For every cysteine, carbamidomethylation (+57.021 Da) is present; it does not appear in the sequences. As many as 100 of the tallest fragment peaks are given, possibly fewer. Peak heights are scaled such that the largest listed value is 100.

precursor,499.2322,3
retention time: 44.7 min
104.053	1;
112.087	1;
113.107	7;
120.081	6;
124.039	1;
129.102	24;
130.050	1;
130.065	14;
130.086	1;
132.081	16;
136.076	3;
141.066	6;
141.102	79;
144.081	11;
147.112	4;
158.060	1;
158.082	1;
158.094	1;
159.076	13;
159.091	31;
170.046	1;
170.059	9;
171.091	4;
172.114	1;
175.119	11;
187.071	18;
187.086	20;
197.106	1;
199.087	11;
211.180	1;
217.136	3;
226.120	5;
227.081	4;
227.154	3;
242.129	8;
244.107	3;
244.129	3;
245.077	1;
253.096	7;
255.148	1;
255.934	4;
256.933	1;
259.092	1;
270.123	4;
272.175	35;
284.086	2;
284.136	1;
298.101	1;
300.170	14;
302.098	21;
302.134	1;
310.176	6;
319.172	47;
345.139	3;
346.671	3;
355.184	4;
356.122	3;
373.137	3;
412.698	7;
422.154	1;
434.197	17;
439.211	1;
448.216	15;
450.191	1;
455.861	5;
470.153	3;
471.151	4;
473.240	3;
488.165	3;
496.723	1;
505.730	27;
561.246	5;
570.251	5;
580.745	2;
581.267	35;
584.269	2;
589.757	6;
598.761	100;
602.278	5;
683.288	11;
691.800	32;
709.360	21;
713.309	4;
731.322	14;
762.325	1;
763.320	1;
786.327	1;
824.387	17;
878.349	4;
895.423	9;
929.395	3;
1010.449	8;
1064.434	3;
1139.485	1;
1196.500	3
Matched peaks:
175.119	y(1)
319.172	y(3)
434.197	y(4)
581.267	y(5)
709.360	y(6)
355.184	y(6)++
824.387	y(7)
412.698	y(7)++
895.423	y(8)
448.216	y(8)++
1010.449	y(9)
505.730	y(9)++
1139.485	y(10)
570.251	y(10)++
598.761	y(11)++
691.800	y(12)++
300.170	b(2)
158.094	y(1)-NH3
346.671	y(6)-NH3++
439.211	y(8)-H2O++
496.723	y(9)-H2O++
561.246	y(10)-H2O++
589.757	y(11)-H2O++
683.288	y(12)-NH3++
580.745	b(10)-NH3++
272.175	a(2)
159.076	internal GE-CO
187.071	internal GE
244.107	internal WG
244.129	internal DK
245.077	internal ED
284.086	internal GED-H2O
302.098	internal GED
373.137	internal GEDA
112.087	immonium R-NH3
120.081	immonium F
159.091	immonium W
ID: LWGEDADKFDGSR
Probability correct: 99%
PTMs: none
Molecular formula: C65H94N18O23
Source protein: Replication protein A 70 kDa DNA-binding subunit (RPA1, P27694)
Residues: 360-372
Species: Homo sapiens
Order not shown by the fragments: G11-S12

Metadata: Sample from Homo sapiens. The sample: strain: K562; treatment: none (nuclear proteome); extract: nuclear extract, FASP digest; method: label-free, SAX fractionation; fraction: SAX pH 3. The peptide ions were fragmented by HCD.